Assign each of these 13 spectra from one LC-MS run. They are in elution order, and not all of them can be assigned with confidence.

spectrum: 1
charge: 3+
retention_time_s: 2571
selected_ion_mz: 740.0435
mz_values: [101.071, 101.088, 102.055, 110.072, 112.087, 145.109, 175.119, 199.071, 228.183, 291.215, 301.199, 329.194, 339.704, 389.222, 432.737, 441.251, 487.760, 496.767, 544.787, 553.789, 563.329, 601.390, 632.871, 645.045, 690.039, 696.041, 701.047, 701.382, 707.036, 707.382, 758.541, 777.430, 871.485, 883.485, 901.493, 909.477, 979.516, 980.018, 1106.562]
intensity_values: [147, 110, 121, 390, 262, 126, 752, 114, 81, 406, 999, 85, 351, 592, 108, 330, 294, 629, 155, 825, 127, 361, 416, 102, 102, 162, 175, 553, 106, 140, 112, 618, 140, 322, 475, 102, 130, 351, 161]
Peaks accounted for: 301.199: y4²⁺ | 553.789: b8²⁺ | 496.767: b7²⁺ | 777.430: b5 | 389.222: b5²⁺ | 901.493: y8-H3PO4 | 291.215: y1 | 601.390: y4 | 487.760: b7-H2O²⁺ | 112.087: immonium R-NH3 | 1106.562: b8 | 544.787: b8-H2O²⁺ | 101.071: immonium Q | 707.382: p-H3PO4³⁺ | 145.109: whole tag | 432.737: b6²⁺
Sequence: [iTRAQ4plex]-K[iTRAQ4plex]STGDSQNLGSSS[Phospho]PGRK[iTRAQ4plex]
Posterior probability: 0.85
PTMs: an iTRAQ 4-plex tag on the N-terminus, an iTRAQ 4-plex tag on K1, phosphorylation on S13 and an iTRAQ 4-plex tag on K17
Theoretical neutral mass: 2217.1116 Da
Bond coverage: 6 of 16
Species: Mus musculus

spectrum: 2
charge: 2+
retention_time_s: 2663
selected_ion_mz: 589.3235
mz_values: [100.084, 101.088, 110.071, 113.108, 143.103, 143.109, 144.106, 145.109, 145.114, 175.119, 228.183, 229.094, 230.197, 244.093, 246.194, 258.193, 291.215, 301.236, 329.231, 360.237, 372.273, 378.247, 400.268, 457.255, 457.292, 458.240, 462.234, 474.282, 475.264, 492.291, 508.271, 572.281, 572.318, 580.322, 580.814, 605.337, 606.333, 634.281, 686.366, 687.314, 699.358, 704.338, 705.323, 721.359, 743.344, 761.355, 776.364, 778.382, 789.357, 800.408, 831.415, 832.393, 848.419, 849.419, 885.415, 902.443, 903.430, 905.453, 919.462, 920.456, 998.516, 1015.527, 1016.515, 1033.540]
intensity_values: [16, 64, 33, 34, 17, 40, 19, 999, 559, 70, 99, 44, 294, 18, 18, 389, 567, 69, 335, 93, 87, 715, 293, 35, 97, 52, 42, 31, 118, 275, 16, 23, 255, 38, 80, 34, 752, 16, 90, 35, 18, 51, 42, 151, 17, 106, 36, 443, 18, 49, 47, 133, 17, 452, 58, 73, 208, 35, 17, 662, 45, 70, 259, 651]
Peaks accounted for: 145.109: whole tag | 606.333: y4 | 378.247: y2 | 920.456: y8 | 291.215: y1 | 849.419: y7 | 778.382: y6 | 258.193: b1 | 329.231: b2 | 230.197: a1 | 400.268: b3 | 492.291: y3 | 572.318: b5 | 903.430: y8-NH3 | 721.359: y5 | 832.393: y7-NH3 | 475.264: y3-NH3 | 761.355: y6-NH3 | 457.292: b4 | 360.237: y2-H2O | 686.366: b6 | 372.273: a3 | 580.814: p-NH3²⁺ | 902.443: y8-H2O | 301.236: a2 | 704.338: y5-NH3 | 800.408: b7 | 831.415: y7-H2O | 229.094: int. NN | 580.322: p-H2O²⁺ | 474.282: y3-H2O | 244.093: int. AGD
Sequence: [iTRAQ4plex]-LAAGDNNSK[iTRAQ4plex]
Posterior probability: 0.99
PTMs: an iTRAQ 4-plex tag on the N-terminus and an iTRAQ 4-plex tag on K9
Theoretical neutral mass: 1176.6342 Da
Bond coverage: 8 of 8
Species: Mus musculus

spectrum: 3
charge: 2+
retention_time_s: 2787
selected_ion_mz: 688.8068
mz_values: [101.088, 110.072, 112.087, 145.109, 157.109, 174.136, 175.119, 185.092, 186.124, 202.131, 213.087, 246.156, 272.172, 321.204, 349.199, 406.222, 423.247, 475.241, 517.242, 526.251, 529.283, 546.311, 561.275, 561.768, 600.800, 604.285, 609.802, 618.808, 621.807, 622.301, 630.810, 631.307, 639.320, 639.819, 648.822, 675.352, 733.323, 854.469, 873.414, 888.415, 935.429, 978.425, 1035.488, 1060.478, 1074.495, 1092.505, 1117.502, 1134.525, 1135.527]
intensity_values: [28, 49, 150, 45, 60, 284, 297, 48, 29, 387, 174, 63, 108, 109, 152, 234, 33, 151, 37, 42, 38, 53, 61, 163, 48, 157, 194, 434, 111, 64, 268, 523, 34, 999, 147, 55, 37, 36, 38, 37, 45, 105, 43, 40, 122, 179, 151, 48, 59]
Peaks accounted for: 639.819: p-H3PO4²⁺ | 202.131: b1 | 175.119: y1 | 174.136: a1 | 406.222: b3 | 604.285: b5-H3PO4 | 349.199: b2 | 475.241: b4-H3PO4 | 112.087: immonium R-NH3 | 321.204: a2 | 246.156: y2 | 157.109: y1-H2O | 675.352: y6 | 546.311: y5 | 145.109: whole tag | 529.283: y5-NH3 | 873.414: y8-H3PO4 | 733.323: b6-H3PO4 | 517.242: b9-H3PO4²⁺
Sequence: [iTRAQ4plex]-GFGS[Phospho]EEGSRAR
Posterior probability: 0.99
PTMs: an iTRAQ 4-plex tag on the N-terminus and phosphorylation on S4
Theoretical neutral mass: 1375.6003 Da
Bond coverage: 7 of 10
Species: Mus musculus

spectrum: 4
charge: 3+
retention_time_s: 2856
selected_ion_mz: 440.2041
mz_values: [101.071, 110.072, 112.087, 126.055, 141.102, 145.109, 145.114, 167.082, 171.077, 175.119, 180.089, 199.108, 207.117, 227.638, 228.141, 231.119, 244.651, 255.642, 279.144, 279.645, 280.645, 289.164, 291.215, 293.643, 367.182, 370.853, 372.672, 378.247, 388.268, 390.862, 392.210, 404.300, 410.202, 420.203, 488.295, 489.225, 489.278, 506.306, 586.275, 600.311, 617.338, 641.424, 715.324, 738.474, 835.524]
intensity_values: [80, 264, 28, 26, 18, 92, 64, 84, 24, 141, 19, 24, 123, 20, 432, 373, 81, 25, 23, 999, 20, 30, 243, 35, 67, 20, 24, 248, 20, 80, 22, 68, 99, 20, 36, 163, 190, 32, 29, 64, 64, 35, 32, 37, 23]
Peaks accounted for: 378.247: y2 | 291.215: y1 | 489.278: y3-NH3 | 489.225: b4-H3PO4 | 145.109: whole tag | 244.651: y3-H2O²⁺ | 101.071: immonium Q | 617.338: y4-H2O | 488.295: y3-H2O | 506.306: y3 | 715.324: b6-H3PO4 | 289.164: b2 | 586.275: b5-H3PO4 | 392.210: a3 | 420.203: b3
Sequence: [iTRAQ4plex]-SGMS[Phospho]PEQSK[iTRAQ4plex]
Posterior probability: 0.99
PTMs: an iTRAQ 4-plex tag on the N-terminus, phosphorylation on S4 and an iTRAQ 4-plex tag on K9
Theoretical neutral mass: 1317.5880 Da
Bond coverage: 5 of 8
Species: Mus musculus

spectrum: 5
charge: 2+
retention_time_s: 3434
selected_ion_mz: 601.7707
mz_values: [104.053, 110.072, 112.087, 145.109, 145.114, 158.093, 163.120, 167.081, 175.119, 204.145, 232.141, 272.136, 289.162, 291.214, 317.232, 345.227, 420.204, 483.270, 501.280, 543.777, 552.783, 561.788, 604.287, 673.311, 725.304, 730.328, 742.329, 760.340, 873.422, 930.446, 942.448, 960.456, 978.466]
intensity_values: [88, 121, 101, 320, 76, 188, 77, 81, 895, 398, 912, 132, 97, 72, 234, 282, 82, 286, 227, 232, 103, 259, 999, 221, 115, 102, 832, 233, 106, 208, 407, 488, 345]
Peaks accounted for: 604.287: y5 | 232.141: b1 | 175.119: y1 | 204.145: a1 | 145.109: whole tag | 345.227: b2 | 317.232: a2 | 760.340: y7-H3PO4 | 501.280: b4-H3PO4 | 673.311: y6-H3PO4 | 930.446: b8-H3PO4 | 158.093: y1-NH3 | 272.136: y2-NH3 | 873.422: y8-H3PO4 | 552.783: p-H3PO4²⁺ | 112.087: immonium R-NH3 | 289.162: y2 | 104.053: immonium M | 420.204: y3
Sequence: [iTRAQ4plex]-SISS[Phospho]PSMNR
Posterior probability: 0.98
PTMs: an iTRAQ 4-plex tag on the N-terminus and phosphorylation on S4
Theoretical neutral mass: 1201.5284 Da
Bond coverage: 6 of 8
Species: Mus musculus

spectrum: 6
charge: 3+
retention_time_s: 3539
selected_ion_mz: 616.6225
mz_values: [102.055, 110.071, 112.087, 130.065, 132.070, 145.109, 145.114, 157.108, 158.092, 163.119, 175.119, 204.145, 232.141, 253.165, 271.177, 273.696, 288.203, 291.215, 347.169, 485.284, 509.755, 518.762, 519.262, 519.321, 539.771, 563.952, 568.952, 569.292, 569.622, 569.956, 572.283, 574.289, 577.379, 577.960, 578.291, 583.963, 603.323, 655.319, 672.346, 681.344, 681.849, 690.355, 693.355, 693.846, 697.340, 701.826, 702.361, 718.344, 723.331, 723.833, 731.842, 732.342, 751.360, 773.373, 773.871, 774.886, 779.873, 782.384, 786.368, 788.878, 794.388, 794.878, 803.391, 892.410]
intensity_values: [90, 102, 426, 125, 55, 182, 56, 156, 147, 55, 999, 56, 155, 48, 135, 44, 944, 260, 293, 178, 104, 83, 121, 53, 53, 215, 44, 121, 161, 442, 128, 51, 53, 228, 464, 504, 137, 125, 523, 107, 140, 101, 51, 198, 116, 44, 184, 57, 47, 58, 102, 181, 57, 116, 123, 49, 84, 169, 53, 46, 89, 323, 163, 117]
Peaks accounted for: 175.119: y1 | 288.203: y2 | 672.346: y5-H2O | 583.963: p-H3PO4³⁺ | 112.087: immonium R-NH3 | 347.169: b2 | 702.361: y12-H3PO4²⁺ | 145.109: whole tag | 157.108: y1-H2O | 232.141: b1 | 158.092: y1-NH3 | 603.323: y4 | 271.177: y2-NH3 | 731.842: b12-H3PO4²⁺ | 690.355: y5 | 102.055: immonium E | 204.145: a1
Sequence: [iTRAQ4plex]-SDS[Phospho]SGSTRRSWELR
Posterior probability: 0.35
Other possibilities: [iTRAQ4plex]-SDSS[Phospho]GSTRRSWELR (confidence 0.25); [iTRAQ4plex]-SDSSGS[Phospho]TRRSWELR (confidence 0.10); [iTRAQ4plex]-SDSSGSTRRS[Phospho]WELR (confidence 0.10)
Positional isomers that this scan does not fully resolve.

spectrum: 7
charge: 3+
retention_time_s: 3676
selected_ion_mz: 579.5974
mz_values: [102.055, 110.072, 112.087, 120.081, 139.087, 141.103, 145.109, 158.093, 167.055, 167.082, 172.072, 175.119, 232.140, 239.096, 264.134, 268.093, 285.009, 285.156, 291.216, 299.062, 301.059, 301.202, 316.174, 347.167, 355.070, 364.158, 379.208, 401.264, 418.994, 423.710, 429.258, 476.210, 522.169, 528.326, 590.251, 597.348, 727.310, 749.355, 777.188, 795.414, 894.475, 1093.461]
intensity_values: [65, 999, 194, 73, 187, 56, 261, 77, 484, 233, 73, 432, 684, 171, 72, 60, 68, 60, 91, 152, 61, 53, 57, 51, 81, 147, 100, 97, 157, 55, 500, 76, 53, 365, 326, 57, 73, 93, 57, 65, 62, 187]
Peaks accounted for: 110.072: immonium H | 232.140: y2 | 429.258: b3 | 175.119: y1 | 528.326: b4 | 590.251: y5 | 145.109: whole tag | 112.087: immonium R-NH3 | 364.158: y6²⁺ | 401.264: a3 | 158.093: y1-NH3 | 476.210: y4 | 727.310: y6 | 102.055: immonium E | 597.348: b5-H2O | 316.174: b2 | 347.167: y3
Sequence: [iTRAQ4plex]-NGLVSS[Phospho]EVHNEDGR
Posterior probability: 0.65
Other possibilities: [iTRAQ4plex]-NGLVS[Phospho]SEVHNEDGR (confidence 0.35)
Positional isomers that this scan does not fully resolve.
Species: Mus musculus

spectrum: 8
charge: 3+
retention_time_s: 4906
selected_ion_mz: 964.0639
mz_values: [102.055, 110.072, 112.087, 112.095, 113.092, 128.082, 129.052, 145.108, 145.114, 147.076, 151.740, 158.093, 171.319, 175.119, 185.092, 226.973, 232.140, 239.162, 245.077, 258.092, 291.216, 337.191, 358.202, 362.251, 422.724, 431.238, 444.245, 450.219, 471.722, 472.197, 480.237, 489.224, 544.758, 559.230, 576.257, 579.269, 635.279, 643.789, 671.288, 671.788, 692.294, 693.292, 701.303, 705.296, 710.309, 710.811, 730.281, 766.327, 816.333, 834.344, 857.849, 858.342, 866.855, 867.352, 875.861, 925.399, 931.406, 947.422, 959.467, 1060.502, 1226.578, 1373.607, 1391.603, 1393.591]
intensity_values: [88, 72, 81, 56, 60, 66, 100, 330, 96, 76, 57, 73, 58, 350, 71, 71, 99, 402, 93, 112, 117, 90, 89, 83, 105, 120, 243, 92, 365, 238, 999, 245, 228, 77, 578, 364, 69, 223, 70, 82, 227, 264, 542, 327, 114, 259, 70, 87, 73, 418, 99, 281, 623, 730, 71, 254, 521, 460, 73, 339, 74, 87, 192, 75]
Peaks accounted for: 480.237: b6²⁺ | 867.352: b13-H3PO4²⁺ M+1 | 866.855: b13-H3PO4²⁺ | 576.257: y5 | 701.303: b10-H3PO4²⁺ | 931.406: p-H3PO4³⁺ | 947.422: y8 | 834.344: y7 | 471.722: b6-NH3²⁺ | 579.269: b8-H3PO4²⁺ | 175.119: y1 | 1060.502: y9 | 145.108: whole tag | 705.296: y6 | 489.224: y4 | 472.197: y4-NH3 | 544.758: b7²⁺ | 643.789: b9-H3PO4²⁺ | 1391.603: y12 | 258.092: int. PC[Carbamidomethyl] | 422.724: b5²⁺ | 232.140: y2 | 245.077: int. ED | 358.202: b4²⁺ | 102.055: immonium E | 1373.607: y12-H2O | 112.087: immonium R-NH3 | 559.230: y5-NH3 | 959.467: b6 | 158.093: y1-NH3 | 816.333: y7-H2O | 185.092: int. SP
Sequence: [iTRAQ4plex]-EREREDES[Phospho]EDESDILEESPC[Carbamidomethyl]GR
Posterior probability: 0.99
PTMs: an iTRAQ 4-plex tag on the N-terminus, phosphorylation on S8 and carbamidomethylation on C20
Theoretical neutral mass: 2889.1730 Da
Bond coverage: 13 of 21
Species: Mus musculus

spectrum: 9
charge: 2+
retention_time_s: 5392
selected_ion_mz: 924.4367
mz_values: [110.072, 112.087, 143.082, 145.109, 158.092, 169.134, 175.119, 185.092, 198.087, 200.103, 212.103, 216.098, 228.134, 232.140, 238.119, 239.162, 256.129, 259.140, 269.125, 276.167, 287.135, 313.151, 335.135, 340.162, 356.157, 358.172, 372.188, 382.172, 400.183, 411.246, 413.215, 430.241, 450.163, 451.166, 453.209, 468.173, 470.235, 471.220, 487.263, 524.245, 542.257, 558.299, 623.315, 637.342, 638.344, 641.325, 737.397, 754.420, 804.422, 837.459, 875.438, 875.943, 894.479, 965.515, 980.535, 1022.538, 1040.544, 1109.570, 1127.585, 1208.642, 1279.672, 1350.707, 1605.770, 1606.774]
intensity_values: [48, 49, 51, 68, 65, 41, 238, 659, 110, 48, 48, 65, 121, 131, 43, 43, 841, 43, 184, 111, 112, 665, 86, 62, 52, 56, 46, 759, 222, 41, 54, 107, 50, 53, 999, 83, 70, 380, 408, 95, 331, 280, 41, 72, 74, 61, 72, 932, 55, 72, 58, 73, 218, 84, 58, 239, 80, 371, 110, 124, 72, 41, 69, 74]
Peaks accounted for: 453.209: b6-H2O | 754.420: y8 | 256.129: b3 | 382.172: b5-H2O | 313.151: b4 | 185.092: b2 | 487.263: y5 | 471.220: b6 | 1109.570: y13-H3PO4 | 542.257: b7 | 558.299: y6 | 1022.538: y12-H3PO4 | 175.119: y1 | 400.183: b5 | 894.479: y10-H3PO4 | 232.140: y2 | 1208.642: y14-H3PO4 | 228.134: a3 | 287.135: int. AAGS | 198.087: int. AGS-H2O | 430.241: y4 | 524.245: b7-H2O | 965.515: y11-H3PO4 | 737.397: y8-NH3 | 837.459: y9-H3PO4 | 1279.672: y15-H3PO4 | 470.235: y5-NH3 | 158.092: y1-NH3 | 216.098: int. AGS | 641.325: b8 | 413.215: y4-NH3 | 143.082: int. AA | 112.087: immonium R-NH3 | 200.103: int. AAG | 372.188: a5 | 238.119: b3-H2O | 623.315: b8-H2O | 1350.707: y16-H3PO4
Sequence: [Acetyl]-AAAGSAAVSGAGT[Phospho]PVAGPTGR
Posterior probability: 0.99
PTMs: acetylation on the N-terminus and phosphorylation on T13
Theoretical neutral mass: 1846.8575 Da
Bond coverage: 13 of 20
Species: Mus musculus

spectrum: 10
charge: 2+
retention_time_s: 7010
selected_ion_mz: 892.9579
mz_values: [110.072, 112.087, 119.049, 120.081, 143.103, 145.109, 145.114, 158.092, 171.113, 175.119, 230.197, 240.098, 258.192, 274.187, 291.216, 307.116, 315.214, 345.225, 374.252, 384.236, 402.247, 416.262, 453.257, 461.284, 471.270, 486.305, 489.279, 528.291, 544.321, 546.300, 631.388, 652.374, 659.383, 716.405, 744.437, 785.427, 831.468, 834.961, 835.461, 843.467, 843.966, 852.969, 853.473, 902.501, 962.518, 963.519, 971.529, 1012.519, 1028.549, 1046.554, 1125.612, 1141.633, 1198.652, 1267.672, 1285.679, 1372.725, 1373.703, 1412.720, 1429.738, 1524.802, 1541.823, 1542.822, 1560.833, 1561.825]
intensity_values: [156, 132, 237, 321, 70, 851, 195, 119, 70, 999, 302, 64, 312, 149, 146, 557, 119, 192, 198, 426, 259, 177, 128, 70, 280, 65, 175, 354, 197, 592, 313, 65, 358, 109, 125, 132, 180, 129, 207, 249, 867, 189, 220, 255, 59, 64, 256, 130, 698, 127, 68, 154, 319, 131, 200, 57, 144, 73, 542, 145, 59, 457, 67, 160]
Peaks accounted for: 175.119: y1 | 843.966: p-H3PO4²⁺ | 145.109: whole tag | 1028.549: y11-H3PO4 | 546.300: b5 | 1429.738: y16-H3PO4 | 384.236: b3-H2O | 659.383: b6 | 528.291: b5-H2O | 1198.652: y13-H3PO4 | 631.388: a6 | 258.192: b1 | 230.197: a1 | 471.270: b4-H2O | 402.247: b3 | 971.529: y10-H3PO4 | 902.501: y9 | 1285.679: y14-H3PO4 | 374.252: a3 | 544.321: y5 | 345.225: y3 | 831.468: y8 | 416.262: y4 | 489.279: b4 | 1141.633: y12-H3PO4 | 274.187: y2 | 785.427: b8-H3PO4 | 112.087: immonium R-NH3 | 744.437: y7 | 158.092: y1-NH3 | 315.214: b2 | 716.405: b7 | 461.284: a4 | 171.113: int. GL | 1372.725: y15-H3PO4
Sequence: [iTRAQ4plex]-LGSSGLGS[Phospho]ASSIQAAVR
Posterior probability: 0.98
PTMs: an iTRAQ 4-plex tag on the N-terminus and phosphorylation on S8
Theoretical neutral mass: 1783.8951 Da
Bond coverage: 15 of 16
Species: Mus musculus

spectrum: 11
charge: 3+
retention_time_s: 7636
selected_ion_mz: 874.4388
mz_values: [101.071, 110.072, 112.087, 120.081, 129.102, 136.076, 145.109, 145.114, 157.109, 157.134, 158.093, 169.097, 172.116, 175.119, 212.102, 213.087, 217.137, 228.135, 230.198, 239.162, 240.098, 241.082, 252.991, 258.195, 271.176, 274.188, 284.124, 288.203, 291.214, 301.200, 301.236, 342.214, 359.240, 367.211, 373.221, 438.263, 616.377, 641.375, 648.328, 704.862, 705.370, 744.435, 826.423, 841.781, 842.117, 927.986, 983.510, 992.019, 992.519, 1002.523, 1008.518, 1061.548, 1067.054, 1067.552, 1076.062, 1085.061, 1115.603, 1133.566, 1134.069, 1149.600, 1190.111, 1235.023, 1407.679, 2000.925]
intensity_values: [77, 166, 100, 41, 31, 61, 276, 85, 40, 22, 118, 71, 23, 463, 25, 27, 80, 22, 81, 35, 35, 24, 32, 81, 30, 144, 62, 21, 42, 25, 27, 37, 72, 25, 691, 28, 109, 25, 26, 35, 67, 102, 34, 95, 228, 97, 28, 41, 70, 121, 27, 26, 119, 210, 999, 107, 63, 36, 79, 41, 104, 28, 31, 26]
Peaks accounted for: 1076.062: y20-H3PO4²⁺ | 373.221: b2 | 175.119: y1 | 145.109: whole tag | 842.117: p-H3PO4³⁺ M+1 | 1002.523: y9 | 158.093: y1-NH3 | 616.377: y6 | 744.435: y7 | 112.087: immonium R-NH3 | 927.986: y17-H3PO4²⁺ | 841.781: p-H3PO4³⁺ | 258.195: b1 | 230.198: a1 | 1134.069: y21-H3PO4²⁺ M+1 | 101.071: immonium Q | 359.240: y3 | 169.097: int. PA | 992.519: y18-H3PO4²⁺ M+1 | 1115.603: y10 | 284.124: int. DPA | 992.019: y18-H3PO4²⁺ | 157.109: y1-H2O | 342.214: y3-NH3 | 1133.566: y21-H3PO4²⁺ | 271.176: y2-NH3 | 213.087: int. DP | 648.328: b11-H3PO4²⁺ | 228.135: int. NL | 288.203: y2
Sequence: [iTRAQ4plex]-LDPAQS[Phospho]ASRENLLEEQGSIALR
Posterior probability: 0.70
Other possibilities: [iTRAQ4plex]-LDPAQSAS[Phospho]RENLLEEQGSIALR (confidence 0.25)
Positional isomers that this scan does not fully resolve.
Species: Mus musculus

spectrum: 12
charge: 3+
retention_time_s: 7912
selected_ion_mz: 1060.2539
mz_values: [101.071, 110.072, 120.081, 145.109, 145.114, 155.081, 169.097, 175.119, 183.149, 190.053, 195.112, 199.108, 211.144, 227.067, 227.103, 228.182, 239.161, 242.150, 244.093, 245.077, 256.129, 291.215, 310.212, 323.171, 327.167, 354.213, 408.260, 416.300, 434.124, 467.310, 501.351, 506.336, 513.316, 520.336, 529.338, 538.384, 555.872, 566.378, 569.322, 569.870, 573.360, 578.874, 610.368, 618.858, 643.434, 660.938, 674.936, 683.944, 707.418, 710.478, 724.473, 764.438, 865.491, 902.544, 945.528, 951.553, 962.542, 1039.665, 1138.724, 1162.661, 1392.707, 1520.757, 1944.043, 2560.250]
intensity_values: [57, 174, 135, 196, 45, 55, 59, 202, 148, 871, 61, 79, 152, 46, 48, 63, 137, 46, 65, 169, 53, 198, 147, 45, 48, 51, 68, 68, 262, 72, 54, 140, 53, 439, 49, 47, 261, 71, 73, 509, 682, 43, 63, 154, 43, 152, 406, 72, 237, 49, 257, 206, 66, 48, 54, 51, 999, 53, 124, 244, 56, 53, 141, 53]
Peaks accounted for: 962.542: y9 | 573.360: b3-H3PO4 | 569.870: b7-H3PO4²⁺ | 520.336: b6-H3PO4²⁺ | 674.936: b9-H3PO4²⁺ | 724.473: b10-H3PO4²⁺ | 1162.661: y11 | 707.418: y6 | 764.438: y7 | 175.119: y1 | 145.109: whole tag | 618.858: b7²⁺ | 211.144: int. PI | 183.149: int. PI-CO | 310.212: int. VPI | 1138.724: b7-H3PO4 | 199.108: int. PT | 569.322: b6²⁺ | 467.310: int. PPK[iTRAQ4plex] | 566.378: int. PPK[iTRAQ4plex]V | 865.491: y8 | 244.093: int. QD | 610.368: y5 | 195.112: int. PP | 101.071: immonium Q | 1392.707: y13 | 155.081: int. GP | 945.528: y9-NH3 | 256.129: int. PTG | 1520.757: y14 | 1039.665: b6-H3PO4 | 513.316: y4 | 354.213: y6²⁺ | 951.553: b13²⁺ | 902.544: b13-H3PO4²⁺ | 327.167: b3-H2O²⁺ | 242.150: int. IQ | 323.171: int. PPQ
Sequence: [iTRAQ4plex]-SK[iTRAQ4plex]S[Phospho]PPK[iTRAQ4plex]VPIVIQDDSLPTGPPPQIR
Posterior probability: 0.80
Other possibilities: [iTRAQ4plex]-S[Phospho]K[iTRAQ4plex]SPPK[iTRAQ4plex]VPIVIQDDSLPTGPPPQIR (confidence 0.15)
Positional isomers that this scan does not fully resolve.
Species: Mus musculus

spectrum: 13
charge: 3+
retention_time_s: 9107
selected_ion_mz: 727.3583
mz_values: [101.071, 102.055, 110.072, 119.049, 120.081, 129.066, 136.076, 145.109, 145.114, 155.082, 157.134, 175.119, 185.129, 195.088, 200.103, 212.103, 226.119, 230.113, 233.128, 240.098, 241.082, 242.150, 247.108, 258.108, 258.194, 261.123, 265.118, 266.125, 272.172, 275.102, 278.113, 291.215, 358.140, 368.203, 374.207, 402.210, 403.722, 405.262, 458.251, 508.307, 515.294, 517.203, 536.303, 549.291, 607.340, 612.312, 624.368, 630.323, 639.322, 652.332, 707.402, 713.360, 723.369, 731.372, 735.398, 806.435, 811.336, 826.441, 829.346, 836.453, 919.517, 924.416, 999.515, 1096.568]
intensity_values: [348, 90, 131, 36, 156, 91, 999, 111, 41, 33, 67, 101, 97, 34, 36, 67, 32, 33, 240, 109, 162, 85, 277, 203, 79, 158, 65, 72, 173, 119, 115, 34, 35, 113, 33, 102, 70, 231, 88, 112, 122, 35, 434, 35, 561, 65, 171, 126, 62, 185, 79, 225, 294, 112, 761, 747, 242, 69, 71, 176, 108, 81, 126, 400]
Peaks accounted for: 136.076: immonium Y | 1096.568: y9 | 723.369: y6 | 811.336: b6-H2O | 652.332: y5 | 836.453: y7 | 272.172: y2 | 110.072: immonium H | 999.515: y8 | 630.323: b5-H3PO4 | 515.294: b4-H3PO4 | 731.372: b6-H3PO4 | 145.109: whole tag | 402.210: b3-H3PO4 | 175.119: y1 | 458.251: y3 | 242.150: int. LAG | 924.416: b7-H2O | 266.125: int. AGH | 829.346: b6 | 639.322: int. PYLAGH | 374.207: int. PYL
Sequence: [iTRAQ4plex]-TS[Phospho]SLDTLAAPYLAGHWPR
Posterior probability: 0.55
Other possibilities: [iTRAQ4plex]-TSS[Phospho]LDTLAAPYLAGHWPR (confidence 0.35); [iTRAQ4plex]-T[Phospho]SSLDTLAAPYLAGHWPR (confidence 0.05)
Positional isomers that this scan does not fully resolve.
Species: Mus musculus

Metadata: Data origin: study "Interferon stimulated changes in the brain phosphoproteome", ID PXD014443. Organism: Mus musculus. The study asks how type I interferon (IFN-α) changes protein phosphorylation in the brain. Primary mouse microglia and astrocytes were treated with IFN-α for 0, 5, 15 and 30 min, and cerebella of transgenic GIFN39 mice with brain-targeted IFN-α production were compared with wild-type mice. Conditions were multiplexed with isobaric labels, and peptides were split into phospho-enriched and non-phosphorylated populations with HILIC fractionation. Urea/thiourea lysis, reduction/alkylation, trypsin digestion, 4-plex iTRAQ labelling, phosphopeptide enrichment into single, multi and non-phosphorylated pools, offline HILIC fractionation (10 fractions), DDA on Q Exactive Plus. Recorded for this sample: material: primary astrocytes; extract: singly phosphorylated peptides; fraction: 2. Digest: trypsin.